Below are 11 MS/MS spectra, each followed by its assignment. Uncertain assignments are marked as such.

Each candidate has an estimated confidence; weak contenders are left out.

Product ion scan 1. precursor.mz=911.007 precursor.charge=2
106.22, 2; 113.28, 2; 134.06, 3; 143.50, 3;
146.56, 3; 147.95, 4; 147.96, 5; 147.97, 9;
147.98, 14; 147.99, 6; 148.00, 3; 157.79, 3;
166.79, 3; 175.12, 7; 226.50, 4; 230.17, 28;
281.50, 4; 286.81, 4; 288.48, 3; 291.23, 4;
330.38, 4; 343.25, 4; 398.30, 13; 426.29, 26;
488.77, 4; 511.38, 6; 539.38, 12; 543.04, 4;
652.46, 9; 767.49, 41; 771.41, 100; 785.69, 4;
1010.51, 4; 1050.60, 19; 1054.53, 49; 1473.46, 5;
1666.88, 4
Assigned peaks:
y1	175.12
y8	771.41
y11	1054.53
b2	426.29
b3	539.38
b4	652.46
b5	767.49
b8	1050.60
a2	398.30
a3	511.38
intact tag	230.17
First choice: (+229.16)-PVILDPADPTGNVAGR
Match probability: 90%
Also possible: -

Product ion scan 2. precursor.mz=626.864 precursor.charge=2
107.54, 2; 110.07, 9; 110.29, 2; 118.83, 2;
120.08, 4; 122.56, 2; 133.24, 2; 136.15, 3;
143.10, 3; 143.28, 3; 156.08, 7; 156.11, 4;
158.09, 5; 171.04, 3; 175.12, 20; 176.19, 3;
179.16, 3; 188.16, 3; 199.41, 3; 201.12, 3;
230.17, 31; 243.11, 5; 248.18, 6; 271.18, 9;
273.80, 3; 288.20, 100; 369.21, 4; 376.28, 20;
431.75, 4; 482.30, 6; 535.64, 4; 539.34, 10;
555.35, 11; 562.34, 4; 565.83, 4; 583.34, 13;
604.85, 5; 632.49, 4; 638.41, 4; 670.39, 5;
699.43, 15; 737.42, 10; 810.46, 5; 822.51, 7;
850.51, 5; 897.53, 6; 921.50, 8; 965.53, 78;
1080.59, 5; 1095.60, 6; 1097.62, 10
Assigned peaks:
y1	175.12
y2	288.20
y6	670.39
b2	482.30
b3	583.34
b5	737.42
b5²⁺	369.21
b6	850.51
b7	965.53
y1-NH3	158.09
y2-NH3	271.18
a3	555.35
a6	822.51
imm. H	110.07
intact tag	230.17
First choice: (+229.16)-VH(+15.99)TPGLDLR
Match probability: 70%
Also possible: -

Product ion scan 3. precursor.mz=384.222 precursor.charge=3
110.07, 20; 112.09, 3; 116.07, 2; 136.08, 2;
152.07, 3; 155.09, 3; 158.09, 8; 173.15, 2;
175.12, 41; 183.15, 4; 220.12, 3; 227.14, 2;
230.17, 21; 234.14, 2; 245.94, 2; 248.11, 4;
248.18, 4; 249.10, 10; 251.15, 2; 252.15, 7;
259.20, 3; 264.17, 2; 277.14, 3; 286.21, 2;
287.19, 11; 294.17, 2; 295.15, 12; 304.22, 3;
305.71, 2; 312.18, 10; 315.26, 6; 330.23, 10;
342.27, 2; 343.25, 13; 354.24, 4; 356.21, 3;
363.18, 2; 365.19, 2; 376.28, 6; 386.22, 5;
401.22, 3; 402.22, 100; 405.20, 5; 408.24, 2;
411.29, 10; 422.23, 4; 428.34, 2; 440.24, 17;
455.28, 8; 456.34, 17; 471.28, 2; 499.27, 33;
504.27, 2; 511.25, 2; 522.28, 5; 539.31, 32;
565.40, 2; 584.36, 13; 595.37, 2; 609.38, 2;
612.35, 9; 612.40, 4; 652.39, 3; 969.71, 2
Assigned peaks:
y1	175.12
y2	312.18
y3	440.24
y4	539.31
y5	652.39
b1	287.19
b2	402.22
b3	499.27
b4	612.35
y1-NH3	158.09
y2-H2O	294.17
y2-NH3	295.15
y3-H2O	422.23
y4-NH3	522.28
a1	259.20
a3	471.28
a4	584.36
int. VQH	365.19
imm. H	110.07
imm. R-NH3	112.09
intact tag	230.17
First choice: (+229.16)-GDPIVQHR
Match probability: 99%
Also possible: -

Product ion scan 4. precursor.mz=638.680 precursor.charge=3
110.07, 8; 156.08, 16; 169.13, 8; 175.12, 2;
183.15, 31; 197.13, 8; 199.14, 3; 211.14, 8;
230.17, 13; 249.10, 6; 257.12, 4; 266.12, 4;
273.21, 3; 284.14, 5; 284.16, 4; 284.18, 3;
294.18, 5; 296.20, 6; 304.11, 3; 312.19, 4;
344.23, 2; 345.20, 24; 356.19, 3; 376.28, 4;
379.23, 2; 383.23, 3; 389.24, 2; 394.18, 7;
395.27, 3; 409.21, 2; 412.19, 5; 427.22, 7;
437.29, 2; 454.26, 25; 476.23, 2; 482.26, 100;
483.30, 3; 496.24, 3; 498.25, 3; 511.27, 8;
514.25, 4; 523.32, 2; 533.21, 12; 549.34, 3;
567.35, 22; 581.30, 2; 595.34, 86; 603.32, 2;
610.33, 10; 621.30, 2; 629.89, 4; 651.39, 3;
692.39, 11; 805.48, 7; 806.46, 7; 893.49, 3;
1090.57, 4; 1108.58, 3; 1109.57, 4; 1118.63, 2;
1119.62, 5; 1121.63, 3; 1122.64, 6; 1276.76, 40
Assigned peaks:
y1	156.08
y2	284.14
y3	412.19
y4	511.27
y5	610.33
y7	806.46
y8	893.49
y10	1109.57
b1	345.20
b2	482.26
b3	595.34
b4	692.39
b5	805.48
b8	1108.58
b9²⁺	603.32
y2-H2O	266.12
y3-H2O	394.18
y9-NH3²⁺	496.24
b8-H2O	1090.57
a2	454.26
a3	567.35
int. PV-CO	169.13
int. IP-CO	183.15
int. PV	197.13
int. VV	199.14
int. IP	211.14
int. QQ	257.12
int. SPV	284.16
int. PIT-H2O	294.18
int. PVV	296.20
int. TDS	304.11
int. PIT	312.19
int. VQQ	356.19
int. SPVV	383.23
int. PVVV	395.27
int. PITD	427.22
int. PITDS	514.25
int. PVVVQ	523.32
int. PVVVQQ	651.39
imm. H	110.07
intact tag	230.17
First choice: (+229.16)-DHIPITDSPVVVQQH
Match probability: 99%
Also possible: -

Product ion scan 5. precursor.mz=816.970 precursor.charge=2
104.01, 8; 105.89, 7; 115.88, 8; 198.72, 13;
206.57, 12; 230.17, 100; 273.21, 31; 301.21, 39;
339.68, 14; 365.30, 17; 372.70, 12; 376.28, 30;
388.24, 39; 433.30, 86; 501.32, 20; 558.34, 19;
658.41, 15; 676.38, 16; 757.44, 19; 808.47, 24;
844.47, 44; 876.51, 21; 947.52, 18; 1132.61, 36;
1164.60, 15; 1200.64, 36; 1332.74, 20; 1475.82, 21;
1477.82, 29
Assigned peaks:
y1	376.28
y2	433.30
y4	676.38
y6	876.51
y9	1132.61
y11	1332.74
b1	301.21
b2	388.24
b3	501.32
b4	558.34
b6	757.44
b7	844.47
b10	1200.64
a1	273.21
precursor-NH3²⁺	808.47
intact tag	230.17
First choice: (+229.16)-ASLGQASIQN(+0.98)GK(+229.16)
Match probability: 99%
Also possible: -

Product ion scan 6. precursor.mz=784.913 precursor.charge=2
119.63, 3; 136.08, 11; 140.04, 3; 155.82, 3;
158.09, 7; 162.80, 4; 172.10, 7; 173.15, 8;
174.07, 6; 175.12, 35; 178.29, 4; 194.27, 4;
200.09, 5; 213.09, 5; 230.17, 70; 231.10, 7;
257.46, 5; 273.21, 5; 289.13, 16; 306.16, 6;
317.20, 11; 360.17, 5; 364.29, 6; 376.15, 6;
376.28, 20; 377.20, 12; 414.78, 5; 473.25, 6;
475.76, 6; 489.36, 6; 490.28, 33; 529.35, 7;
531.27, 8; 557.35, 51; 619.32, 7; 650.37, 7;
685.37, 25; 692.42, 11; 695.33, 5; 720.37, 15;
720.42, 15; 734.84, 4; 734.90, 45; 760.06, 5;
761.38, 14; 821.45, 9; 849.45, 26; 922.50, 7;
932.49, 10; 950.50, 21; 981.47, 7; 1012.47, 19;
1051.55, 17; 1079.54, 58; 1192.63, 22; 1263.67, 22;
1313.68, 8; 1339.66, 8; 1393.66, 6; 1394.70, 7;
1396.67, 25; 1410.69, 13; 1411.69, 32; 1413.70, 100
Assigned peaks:
y1	175.12
y2	306.16
y3	377.20
y4	490.28
y5	619.32
y6	720.37
y8	1012.47
b2	557.35
b3	720.42
b4	849.45
b5	950.50
b5²⁺	475.76
b6	1079.54
b7	1192.63
b8	1263.67
b9	1394.70
y1-NH3	158.09
y2-NH3	289.13
y3-NH3	360.17
y4-NH3	473.25
b5-H2O	932.49
b6-H2O²⁺	531.27
a2	529.35
a3	692.42
a4	821.45
a5	922.50
a6	1051.55
int. ET-H2O	213.09
int. ET	231.10
imm. Y	136.08
intact tag	230.17
First choice: (+229.16)-VK(+100.02)YETELAMR
Match probability: 90%
Also possible: -

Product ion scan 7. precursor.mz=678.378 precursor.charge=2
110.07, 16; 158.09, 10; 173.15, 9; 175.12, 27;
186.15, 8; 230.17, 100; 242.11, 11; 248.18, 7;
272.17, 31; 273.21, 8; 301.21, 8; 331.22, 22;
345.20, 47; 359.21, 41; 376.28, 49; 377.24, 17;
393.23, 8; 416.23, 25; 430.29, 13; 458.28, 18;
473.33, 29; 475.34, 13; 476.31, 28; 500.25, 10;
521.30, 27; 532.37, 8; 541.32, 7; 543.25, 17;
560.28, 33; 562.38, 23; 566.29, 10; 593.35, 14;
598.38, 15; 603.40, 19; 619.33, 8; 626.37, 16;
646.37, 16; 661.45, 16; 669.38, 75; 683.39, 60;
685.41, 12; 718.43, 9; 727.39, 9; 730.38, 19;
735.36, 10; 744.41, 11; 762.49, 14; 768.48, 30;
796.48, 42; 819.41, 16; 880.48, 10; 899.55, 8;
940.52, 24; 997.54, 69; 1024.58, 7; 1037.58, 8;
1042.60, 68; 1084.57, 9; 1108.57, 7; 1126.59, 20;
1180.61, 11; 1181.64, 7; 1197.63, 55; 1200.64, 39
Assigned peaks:
y1	175.12
y6	560.28
y8	730.38
y10	940.52
y11	997.54
b1	359.21
b2	416.23
b4	626.37
b5	683.39
b6	796.48
b9	1037.58
b11	1181.64
y1-NH3	158.09
y6-NH3	543.25
a1	331.22
a4	598.38
a6	768.48
int. P(+15.99)GA	242.11
intact tag	230.17
First choice: (+229.16)-EGPLGLP(+15.99)GASGR
Match probability: 70%
Also possible: -

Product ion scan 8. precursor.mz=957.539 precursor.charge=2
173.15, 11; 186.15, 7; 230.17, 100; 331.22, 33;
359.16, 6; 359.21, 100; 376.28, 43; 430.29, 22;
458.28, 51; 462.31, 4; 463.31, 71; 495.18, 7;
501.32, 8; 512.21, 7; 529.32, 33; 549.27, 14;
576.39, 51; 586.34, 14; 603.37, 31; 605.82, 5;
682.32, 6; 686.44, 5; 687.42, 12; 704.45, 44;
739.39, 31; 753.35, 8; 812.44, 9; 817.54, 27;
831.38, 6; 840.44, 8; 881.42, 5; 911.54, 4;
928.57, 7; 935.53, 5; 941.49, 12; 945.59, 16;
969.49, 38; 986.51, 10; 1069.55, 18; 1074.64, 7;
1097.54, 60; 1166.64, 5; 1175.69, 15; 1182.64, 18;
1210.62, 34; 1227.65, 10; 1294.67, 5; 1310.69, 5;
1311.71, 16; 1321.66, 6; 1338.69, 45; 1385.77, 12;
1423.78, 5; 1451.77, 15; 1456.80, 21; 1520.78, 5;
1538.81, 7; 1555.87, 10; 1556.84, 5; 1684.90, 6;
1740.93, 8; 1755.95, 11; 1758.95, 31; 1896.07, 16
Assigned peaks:
y1	376.28
y2	463.31
y3	576.39
y4	704.45
y5	817.54
y6	945.59
y7	1074.64
y8	1175.69
y10	1385.77
y11	1456.80
y12	1555.87
b1	359.21
b2	458.28
b3	529.32
b4	586.34
b5	739.39
b6	840.44
b7	969.49
b8	1097.54
b8²⁺	549.27
b9	1210.62
b9²⁺	605.82
b10	1338.69
b11	1451.77
b12	1538.81
y4-H2O	686.44
y4-NH3	687.42
y6-NH3	928.57
y9-NH3	1311.71
b10-NH3	1321.66
b12-H2O	1520.78
a1	331.22
a2	430.29
a3	501.32
a6	812.44
a7	941.49
a8	1069.55
a9	1182.64
a10	1310.69
a11	1423.78
int. TEQ	359.16
int. H(+15.99)TEQ	512.21
intact tag	230.17
First choice: (+229.16)-EVAGH(+15.99)TEQLQISK(+229.16)
Match probability: 90%
Also possible: -

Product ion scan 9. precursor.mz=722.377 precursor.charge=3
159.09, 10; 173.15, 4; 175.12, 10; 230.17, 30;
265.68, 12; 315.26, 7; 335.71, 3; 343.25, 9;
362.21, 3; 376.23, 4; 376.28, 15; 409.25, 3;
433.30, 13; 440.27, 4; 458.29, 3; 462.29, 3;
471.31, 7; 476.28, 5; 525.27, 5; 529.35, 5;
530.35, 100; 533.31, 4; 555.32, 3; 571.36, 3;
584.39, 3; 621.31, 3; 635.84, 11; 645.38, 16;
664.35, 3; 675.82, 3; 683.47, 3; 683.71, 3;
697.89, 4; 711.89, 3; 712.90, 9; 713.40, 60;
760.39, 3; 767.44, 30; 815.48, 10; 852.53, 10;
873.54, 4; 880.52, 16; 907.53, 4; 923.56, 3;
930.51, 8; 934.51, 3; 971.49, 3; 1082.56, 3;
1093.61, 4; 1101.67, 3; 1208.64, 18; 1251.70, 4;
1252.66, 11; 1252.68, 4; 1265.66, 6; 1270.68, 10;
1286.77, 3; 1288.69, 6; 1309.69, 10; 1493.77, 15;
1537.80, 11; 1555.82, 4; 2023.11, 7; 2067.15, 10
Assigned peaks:
y1	376.28
y2	433.30
y3	530.35
y3²⁺	265.68
y4	645.38
y6	815.48
y7	930.51
b7²⁺	525.27
b9²⁺	675.82
b5-H3PO4	767.44
b6-H3PO4	880.52
b7-H3PO4²⁺	476.28
b9-H3PO4	1252.66
b10-H3PO4	1309.69
b11-H3PO4²⁺	711.89
b12-H3PO4	1537.80
imm. W	159.09
intact tag	230.17
First choice: (+229.16)-NRPTS(+79.97)IAWDGLDPGK(+229.16)
Match probability: 90%
Also possible: (+229.16)-NRPT(+79.97)SIAWDGLDPGK(+229.16) - 5%
The fragments leave the site open.

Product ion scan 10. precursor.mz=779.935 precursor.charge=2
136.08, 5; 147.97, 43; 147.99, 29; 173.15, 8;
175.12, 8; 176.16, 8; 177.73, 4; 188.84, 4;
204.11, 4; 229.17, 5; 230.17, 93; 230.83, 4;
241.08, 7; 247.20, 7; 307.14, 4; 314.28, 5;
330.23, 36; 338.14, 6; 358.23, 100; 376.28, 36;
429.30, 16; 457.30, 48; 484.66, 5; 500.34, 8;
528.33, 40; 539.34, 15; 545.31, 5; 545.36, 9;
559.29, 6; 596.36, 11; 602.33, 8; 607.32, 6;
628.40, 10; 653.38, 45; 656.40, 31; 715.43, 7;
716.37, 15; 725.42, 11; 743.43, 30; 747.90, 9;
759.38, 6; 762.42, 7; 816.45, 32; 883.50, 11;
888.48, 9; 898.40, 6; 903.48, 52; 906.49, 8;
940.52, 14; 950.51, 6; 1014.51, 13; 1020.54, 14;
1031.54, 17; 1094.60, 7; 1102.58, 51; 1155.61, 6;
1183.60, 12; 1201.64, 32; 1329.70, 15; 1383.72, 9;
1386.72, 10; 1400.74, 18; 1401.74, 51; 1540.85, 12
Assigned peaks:
y1	376.28
y2	539.34
y3	596.36
y4	653.38
y5	816.45
y6	903.48
y7	1031.54
y8	1102.58
y9	1201.64
b1	358.23
b2	457.30
b3	528.33
b4	656.40
b5	743.43
b6	906.49
b8	1020.54
b9	1183.60
y7-NH3	1014.51
b5-H2O	725.42
b6-H2O	888.48
a1	330.23
a2	429.30
a3	500.34
a4	628.40
a5	715.43
a9	1155.61
imm. Y	136.08
intact tag	230.17
First choice: (+229.16)-QVAQSYGGYK(+229.16)
Match probability: 99%
Also possible: -

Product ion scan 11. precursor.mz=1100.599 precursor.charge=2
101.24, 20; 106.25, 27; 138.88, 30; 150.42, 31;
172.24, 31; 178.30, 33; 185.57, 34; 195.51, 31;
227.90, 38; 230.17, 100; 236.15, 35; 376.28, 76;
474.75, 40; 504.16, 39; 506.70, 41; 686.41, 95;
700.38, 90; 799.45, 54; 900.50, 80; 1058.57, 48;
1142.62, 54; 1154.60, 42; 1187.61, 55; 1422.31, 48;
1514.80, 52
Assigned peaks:
y1	376.28
y3	686.41
y7	1058.57
y8	1187.61
b5	700.38
b6	799.45
b7	900.50
b9	1142.62
b13	1514.80
intact tag	230.17
First choice: (+229.16)-GLGENVTIESVADYFK(+229.16)
Match probability: 90%
Also possible: -

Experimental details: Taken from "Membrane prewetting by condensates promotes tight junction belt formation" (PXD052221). In terms of species, the sample is from Canis lupus familiaris. The enzyme used for digestion was trypsin. Data acquired on Orbitrap Fusion Lumos.